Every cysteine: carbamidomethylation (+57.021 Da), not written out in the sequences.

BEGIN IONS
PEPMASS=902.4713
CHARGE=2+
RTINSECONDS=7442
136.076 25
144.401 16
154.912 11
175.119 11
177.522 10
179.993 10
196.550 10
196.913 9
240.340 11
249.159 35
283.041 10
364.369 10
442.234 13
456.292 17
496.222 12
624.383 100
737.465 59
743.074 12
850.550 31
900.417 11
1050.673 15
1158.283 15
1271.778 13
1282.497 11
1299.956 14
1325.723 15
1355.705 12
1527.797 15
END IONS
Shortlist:
#1 YIDSDCSLLLPAPLAR [almost certain]
Modified residues: only the fixed ones
Calculated mass: 1802.9237 Da
Error: +2.4 ppm
Intensity explained: 58%
Protein: Zgc:64106 (zgc:64106, A0A671U413)
Species: Sparus aurata
Measured neutral mass: 1802.928 Da
Stretches of unproven order: Y1-S4, D5-C6, S7-L8, P11-A12, P13-A15
Peak identities: y1 (175.119), y4 (456.292), y6 (624.383), y7 (737.465), y8 (850.550), y10 (1050.673), y12 (1325.723), a2 (249.159), imm. Y (136.076)

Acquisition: The origin of the sample is Sparus aurata. The sample: material: liver; trial: hypoxia; time: 48 h. Enzymatic digestion was performed using trypsin. Instrument = Q Exactive.